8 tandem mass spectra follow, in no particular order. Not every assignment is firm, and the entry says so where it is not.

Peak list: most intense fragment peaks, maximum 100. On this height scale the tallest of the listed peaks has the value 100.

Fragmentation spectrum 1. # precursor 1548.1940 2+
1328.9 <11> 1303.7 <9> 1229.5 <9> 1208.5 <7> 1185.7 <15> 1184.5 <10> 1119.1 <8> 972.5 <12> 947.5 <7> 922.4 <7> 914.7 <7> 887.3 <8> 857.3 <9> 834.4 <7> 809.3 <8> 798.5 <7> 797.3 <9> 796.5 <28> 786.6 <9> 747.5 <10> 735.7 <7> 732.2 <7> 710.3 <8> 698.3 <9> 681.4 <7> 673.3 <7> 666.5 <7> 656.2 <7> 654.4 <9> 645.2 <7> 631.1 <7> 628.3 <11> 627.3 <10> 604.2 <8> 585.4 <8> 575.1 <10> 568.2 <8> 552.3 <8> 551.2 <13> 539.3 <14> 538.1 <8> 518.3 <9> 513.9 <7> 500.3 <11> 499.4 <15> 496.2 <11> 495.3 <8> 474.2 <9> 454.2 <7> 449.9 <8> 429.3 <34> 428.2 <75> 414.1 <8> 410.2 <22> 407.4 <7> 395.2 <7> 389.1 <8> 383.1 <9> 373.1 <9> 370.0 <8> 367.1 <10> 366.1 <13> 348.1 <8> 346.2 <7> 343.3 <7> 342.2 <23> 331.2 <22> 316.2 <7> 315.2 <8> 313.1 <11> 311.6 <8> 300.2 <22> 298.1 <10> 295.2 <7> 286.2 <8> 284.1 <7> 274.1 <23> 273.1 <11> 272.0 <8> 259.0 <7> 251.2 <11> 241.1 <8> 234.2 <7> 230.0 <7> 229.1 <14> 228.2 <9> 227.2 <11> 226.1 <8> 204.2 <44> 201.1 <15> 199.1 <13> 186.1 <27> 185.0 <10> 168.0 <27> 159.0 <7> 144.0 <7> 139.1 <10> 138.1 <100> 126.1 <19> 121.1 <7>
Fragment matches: no assignments
Call: no reliable match

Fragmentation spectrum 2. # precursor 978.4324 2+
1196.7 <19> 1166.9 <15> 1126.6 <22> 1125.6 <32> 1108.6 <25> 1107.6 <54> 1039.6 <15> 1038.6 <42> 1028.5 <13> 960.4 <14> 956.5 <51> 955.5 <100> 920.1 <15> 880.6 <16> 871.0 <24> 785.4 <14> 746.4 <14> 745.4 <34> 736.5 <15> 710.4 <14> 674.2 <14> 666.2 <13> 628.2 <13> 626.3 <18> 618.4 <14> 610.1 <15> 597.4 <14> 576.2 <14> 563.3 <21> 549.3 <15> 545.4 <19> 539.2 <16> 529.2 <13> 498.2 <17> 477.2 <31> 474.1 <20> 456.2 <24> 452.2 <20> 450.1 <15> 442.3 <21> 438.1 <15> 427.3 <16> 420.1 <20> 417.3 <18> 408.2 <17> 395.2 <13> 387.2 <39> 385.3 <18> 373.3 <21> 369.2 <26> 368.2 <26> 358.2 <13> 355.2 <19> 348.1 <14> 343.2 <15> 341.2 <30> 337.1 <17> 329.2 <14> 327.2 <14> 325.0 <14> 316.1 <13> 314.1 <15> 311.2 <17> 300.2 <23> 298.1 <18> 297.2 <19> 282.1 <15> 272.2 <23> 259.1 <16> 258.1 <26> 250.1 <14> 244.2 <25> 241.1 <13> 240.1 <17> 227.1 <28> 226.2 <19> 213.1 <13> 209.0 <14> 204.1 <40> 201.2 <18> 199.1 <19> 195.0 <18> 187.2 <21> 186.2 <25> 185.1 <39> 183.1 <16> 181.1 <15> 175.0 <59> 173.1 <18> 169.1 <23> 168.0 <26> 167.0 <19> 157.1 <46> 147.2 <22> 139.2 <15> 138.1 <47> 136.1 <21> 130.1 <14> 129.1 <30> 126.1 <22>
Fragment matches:
y8	955.5
y1	175.0
y8 M+1	956.5
a2	157.1
y9-H3PO4	1038.6
b4	387.2
b2	185.1
y6	745.4
y10-H3PO4	1125.6
a3	244.2
b5-H2O	456.2
b3	272.2
y10-H3PO4 M+1	1126.6
b5	474.1
b2-H2O	167.0
y11-H3PO4	1196.7
y4	545.4
y3	417.3
y9-H3PO4 M+1	1039.6
y5	674.2
y6 M+1	746.4
y14++	785.4
Call: SPSDSSTAST(ph)PIAEQIER (prob. 0.75) / SPSDSSTAS(ph)TPIAEQIER (prob. 0.20)
Species: Mus musculus

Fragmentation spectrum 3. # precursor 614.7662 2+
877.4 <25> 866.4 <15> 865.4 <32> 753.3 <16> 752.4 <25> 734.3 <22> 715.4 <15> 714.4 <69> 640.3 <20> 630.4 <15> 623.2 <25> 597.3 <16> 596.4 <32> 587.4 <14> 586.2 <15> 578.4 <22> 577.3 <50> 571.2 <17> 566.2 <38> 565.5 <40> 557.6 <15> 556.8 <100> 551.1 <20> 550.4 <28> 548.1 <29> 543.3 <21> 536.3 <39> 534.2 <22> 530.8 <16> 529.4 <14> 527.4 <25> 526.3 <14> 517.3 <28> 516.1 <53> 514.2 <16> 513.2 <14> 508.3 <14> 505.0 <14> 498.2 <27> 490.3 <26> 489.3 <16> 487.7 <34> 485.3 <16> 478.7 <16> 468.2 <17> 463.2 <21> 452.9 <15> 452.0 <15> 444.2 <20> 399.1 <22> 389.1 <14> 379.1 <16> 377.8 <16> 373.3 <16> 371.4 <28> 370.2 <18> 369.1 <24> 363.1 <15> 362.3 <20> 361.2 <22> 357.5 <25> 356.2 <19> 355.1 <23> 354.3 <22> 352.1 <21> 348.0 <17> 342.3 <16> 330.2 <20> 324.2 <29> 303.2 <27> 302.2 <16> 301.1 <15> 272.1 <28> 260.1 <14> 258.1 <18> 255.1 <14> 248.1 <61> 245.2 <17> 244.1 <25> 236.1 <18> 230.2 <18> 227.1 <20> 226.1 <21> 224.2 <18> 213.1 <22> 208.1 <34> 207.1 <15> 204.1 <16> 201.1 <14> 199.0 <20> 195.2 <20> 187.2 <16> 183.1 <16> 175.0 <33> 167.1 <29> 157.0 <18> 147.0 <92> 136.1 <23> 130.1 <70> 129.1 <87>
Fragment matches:
y1	147.0
y1-H2O	129.1
y6	714.4
y2	248.1
y5	577.3
precursor-H3PO4++	565.5
y8++	487.7
a3	324.2
y4	490.3
y7	877.4
immonium Y	136.1
y5 M+1	578.4
y3	361.2
b3	352.1
b2-H3PO4	157.0
y6 M+1	715.4
b2	255.1
Call: SS(ph)PYHSELTK (prob. 0.75) / S(ph)SPYHSELTK (prob. 0.20)
Species: Mus musculus

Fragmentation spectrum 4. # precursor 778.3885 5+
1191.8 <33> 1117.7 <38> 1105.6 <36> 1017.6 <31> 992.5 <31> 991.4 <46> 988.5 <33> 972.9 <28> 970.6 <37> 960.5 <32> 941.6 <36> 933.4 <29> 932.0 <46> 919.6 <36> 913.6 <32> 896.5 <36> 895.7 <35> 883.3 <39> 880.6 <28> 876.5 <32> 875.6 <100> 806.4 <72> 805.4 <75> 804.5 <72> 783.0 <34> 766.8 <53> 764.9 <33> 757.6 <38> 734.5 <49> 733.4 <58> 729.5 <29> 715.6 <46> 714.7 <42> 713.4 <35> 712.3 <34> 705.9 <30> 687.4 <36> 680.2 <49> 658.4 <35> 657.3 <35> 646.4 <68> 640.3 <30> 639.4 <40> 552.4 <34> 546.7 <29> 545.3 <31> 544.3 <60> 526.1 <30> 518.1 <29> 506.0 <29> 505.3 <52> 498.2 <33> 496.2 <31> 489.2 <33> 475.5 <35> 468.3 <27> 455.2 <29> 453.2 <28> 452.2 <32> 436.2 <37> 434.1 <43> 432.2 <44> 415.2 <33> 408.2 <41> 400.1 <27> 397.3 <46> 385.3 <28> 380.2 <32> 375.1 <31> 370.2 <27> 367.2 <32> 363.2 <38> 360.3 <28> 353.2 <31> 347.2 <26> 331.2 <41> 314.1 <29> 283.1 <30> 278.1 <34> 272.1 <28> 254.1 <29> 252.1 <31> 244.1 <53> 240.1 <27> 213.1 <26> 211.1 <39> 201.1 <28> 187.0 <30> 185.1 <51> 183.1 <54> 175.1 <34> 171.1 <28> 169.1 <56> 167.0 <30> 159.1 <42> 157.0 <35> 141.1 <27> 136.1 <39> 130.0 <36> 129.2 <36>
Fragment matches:
y9	875.6
b7	805.4
y8	804.5
y6	646.4
y7	733.4
y2	244.1
b8	991.4
y4	432.2
immonium W	159.1
y3	331.2
y11	1117.7
b6	658.4
y10	988.5
y9 M+1	876.5
b8++	496.2
y5	545.3
b8 M+1	992.5
y3-NH3	314.1
b5++	272.1
Call: KGEDLDFWLSTT(ph)PPPAAAPIPAPSTEELAASTITSPK as its M+1 isotope (prob. 0.40) / KGEDLDFWLSTTPPPAAAPIPAPS(ph)TEELAASTITSPK as its M+1 isotope (prob. 0.20) / KGEDLDFWLSTTPPPAAAPIPAPST(ph)EELAASTITSPK as its M+1 isotope (prob. 0.20) / KGEDLDFWLST(ph)TPPPAAAPIPAPSTEELAASTITSPK as its M+1 isotope (prob. 0.10)
Species: Mus musculus

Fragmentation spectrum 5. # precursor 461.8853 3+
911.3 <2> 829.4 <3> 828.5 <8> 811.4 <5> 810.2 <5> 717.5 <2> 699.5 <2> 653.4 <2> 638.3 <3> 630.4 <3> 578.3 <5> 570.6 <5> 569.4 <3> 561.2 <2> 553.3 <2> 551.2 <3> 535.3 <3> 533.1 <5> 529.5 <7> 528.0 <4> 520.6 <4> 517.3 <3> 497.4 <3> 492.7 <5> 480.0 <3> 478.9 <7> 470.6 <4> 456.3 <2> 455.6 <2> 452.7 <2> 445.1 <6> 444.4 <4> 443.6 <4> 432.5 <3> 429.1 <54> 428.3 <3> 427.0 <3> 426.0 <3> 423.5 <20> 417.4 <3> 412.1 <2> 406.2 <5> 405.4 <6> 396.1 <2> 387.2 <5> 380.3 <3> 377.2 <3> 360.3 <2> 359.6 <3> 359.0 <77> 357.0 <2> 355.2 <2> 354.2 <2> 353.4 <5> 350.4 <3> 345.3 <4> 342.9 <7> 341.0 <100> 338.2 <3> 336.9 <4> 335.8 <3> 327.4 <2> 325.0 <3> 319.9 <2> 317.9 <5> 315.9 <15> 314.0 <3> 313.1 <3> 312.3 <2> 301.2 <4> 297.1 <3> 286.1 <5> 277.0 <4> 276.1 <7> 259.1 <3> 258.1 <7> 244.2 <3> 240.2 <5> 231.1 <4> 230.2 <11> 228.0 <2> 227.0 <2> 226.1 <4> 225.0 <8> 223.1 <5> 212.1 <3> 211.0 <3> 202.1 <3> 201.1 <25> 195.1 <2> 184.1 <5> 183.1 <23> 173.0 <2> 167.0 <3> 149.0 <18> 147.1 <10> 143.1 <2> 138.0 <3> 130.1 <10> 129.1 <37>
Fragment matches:
y6++	359.0
precursor-H3PO4+++	429.1
y1-H2O	129.1
a2	201.1
y7++	423.5
y5++	315.9
y1	147.1
y7-H2O	828.5
y2	276.1
y7-H2O M+1	829.4
y5	630.4
y6	717.5
Call: EVT(ph)KESPKEEK (prob. 0.55) / EVTKES(ph)PKEEK (prob. 0.45)
Species: Mus musculus

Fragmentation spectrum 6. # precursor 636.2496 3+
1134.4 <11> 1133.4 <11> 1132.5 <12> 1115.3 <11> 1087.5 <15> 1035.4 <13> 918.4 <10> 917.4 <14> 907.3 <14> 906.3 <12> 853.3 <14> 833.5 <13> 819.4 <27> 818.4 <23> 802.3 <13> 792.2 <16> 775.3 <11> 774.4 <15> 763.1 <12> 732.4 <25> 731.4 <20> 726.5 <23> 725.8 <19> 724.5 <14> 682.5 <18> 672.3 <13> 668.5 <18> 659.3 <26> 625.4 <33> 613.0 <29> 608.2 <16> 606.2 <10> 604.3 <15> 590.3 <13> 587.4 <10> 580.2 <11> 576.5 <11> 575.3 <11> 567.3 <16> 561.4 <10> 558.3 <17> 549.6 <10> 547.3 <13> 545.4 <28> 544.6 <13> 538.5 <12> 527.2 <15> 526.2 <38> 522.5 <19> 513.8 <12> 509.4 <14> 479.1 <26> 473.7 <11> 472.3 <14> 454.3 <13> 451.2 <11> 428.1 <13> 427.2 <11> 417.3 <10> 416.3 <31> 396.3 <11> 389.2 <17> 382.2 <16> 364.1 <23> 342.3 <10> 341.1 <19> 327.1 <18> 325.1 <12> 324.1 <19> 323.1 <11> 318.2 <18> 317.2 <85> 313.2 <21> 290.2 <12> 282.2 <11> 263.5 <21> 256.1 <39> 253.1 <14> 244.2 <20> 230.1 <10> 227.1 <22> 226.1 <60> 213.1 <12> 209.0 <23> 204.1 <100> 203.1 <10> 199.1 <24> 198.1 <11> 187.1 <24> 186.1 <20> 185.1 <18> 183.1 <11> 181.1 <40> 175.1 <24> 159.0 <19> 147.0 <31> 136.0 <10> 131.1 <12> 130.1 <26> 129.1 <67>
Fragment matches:
y2	204.1
y3	317.2
y1-H2O	129.1
b2-H2O	226.1
y4	416.3
y1	147.0
y5	545.4
y6	659.3
y2-NH3	187.1
y12++	726.5
y2-H2O	186.1
b9++	567.3
y7	774.4
y10-H3PO4	1087.5
a4	428.1
b9-H2O	1115.3
y4 M+1	417.3
Call: ENDPEHDES(ph)DNEVLGK (prob. 0.99)
Chemical formula: C73H112N21O37P; Species: Mus musculus

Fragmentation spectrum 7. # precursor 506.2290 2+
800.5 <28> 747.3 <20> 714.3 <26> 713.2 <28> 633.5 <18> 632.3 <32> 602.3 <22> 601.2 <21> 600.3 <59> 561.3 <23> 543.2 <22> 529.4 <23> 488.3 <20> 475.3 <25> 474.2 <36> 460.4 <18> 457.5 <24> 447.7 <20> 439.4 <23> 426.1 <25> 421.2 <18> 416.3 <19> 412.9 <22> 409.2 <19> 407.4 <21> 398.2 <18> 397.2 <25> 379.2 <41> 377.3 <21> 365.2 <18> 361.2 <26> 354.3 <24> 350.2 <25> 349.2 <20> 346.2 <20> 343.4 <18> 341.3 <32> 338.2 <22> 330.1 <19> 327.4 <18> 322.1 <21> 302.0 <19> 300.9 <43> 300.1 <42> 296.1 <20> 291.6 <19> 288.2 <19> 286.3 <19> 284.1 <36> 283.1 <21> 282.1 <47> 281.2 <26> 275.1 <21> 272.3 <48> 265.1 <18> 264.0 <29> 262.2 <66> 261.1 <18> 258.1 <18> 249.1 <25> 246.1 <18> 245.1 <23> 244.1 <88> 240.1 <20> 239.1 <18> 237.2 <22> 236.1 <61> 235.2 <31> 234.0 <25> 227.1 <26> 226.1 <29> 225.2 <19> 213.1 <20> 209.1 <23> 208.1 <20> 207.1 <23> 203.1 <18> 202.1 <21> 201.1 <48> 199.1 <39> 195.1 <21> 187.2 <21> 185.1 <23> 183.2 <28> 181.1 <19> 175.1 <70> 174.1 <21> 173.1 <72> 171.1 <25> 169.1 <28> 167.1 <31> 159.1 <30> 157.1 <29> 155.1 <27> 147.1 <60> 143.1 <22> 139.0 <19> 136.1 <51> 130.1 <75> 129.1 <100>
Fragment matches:
a2	173.1
y1	175.1
y2	262.2
y6-H3PO4	600.3
b2	201.1
y5-H3PO4++	272.3
y4	474.2
y1-H2O	157.1
b2-H2O	183.2
y8-H3PO4	800.5
y5-H3PO4	543.2
y3	377.3
y6-H3PO4 M+1	601.2
b3-H2O	296.1
a3	286.3
Call: LSLGS(ph)PDSR (prob. 0.95)
Chemical formula: C38H67N12O18P; Species: Mus musculus

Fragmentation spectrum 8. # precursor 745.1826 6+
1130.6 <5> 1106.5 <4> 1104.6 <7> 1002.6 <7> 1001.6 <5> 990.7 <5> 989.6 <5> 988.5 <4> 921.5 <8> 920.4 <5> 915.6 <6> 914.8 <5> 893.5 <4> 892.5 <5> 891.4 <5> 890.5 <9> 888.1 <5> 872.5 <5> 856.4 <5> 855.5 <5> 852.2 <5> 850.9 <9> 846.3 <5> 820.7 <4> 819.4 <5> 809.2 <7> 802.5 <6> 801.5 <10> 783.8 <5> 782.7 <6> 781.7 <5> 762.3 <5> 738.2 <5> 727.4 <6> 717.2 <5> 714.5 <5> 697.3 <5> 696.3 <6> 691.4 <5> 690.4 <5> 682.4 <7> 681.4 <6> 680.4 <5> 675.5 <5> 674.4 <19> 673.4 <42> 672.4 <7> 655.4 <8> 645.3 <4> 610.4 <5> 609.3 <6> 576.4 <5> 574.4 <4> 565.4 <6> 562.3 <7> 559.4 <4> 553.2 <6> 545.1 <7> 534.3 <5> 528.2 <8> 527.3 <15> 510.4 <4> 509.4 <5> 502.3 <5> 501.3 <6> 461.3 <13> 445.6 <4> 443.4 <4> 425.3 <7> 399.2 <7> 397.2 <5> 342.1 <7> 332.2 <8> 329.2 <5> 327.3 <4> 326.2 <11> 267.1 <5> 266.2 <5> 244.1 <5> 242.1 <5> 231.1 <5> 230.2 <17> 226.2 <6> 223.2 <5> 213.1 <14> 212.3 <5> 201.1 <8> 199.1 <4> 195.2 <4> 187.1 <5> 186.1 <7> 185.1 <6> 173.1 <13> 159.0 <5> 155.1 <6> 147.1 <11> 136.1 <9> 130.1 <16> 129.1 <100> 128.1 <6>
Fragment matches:
y1-H2O	129.1
y6	673.4
y6 M+1	674.4
a2	173.1
y4	461.3
y1	147.1
y7	801.5
b8	890.5
immonium Y	136.1
y23-H3PO4+++	850.9
b2	201.1
y6-H2O	655.4
y3	332.2
y7 M+1	802.5
b8 M+1	891.4
b3	329.2
y5	576.4
b8-H2O	872.5
Call: VTKPDLVHQEAVDKEES(ph)YESSGEHESLTMESLKPDEGKK (prob. 0.25) / VTKPDLVHQEAVDKEESY(ph)ESSGEHESLTMESLKPDEGKK (prob. 0.25) / VTKPDLVHQEAVDKEESYES(ph)SGEHESLTMESLKPDEGKK (prob. 0.20) / VTKPDLVHQEAVDKEESYESS(ph)GEHESLTMESLKPDEGKK (prob. 0.15)
Species: Mus musculus

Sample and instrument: The material is from Mus musculus. Measurements were performed with Orbitrap Fusion Lumos as the instrument. Fragment m/z values are accurate only to about 0.5.